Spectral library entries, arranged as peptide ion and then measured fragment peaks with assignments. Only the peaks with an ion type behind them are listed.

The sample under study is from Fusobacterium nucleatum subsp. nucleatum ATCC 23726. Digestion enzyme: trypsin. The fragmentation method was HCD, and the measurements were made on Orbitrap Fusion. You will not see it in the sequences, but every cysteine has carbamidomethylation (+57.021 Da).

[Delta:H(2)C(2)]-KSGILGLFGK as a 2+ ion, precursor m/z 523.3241
891.53:342 [y9]
825.49:89 [b8-NH3]
804.50:208 [y8]
695.45:335 [b7]
678.42:302 [b7-NH3]
667.45:140 [a7]
634.40:196 [y6]
582.36:326 [b6]
565.34:388 [b6-NH3]
521.31:241 [y5]
514.81:999 [precursor-NH3++]
514.32:101 [precursor-H2O++]
508.32:121 [b5-NH3]
464.29:84 [y4]
412.26:115 [b4]
395.23:117 [b4-NH3]
351.20:694 [y3]
204.13:879 [y2]
187.11:74 [y2-NH3]
186.12:277 [y2-H2O]
155.12:484 [b1]
147.11:413 [y1]
130.09:230 [y1-NH3]
129.10:571 [y1-H2O]
127.12:208 [a1]
120.08:580 [Imm-F]
Match confidence: 90%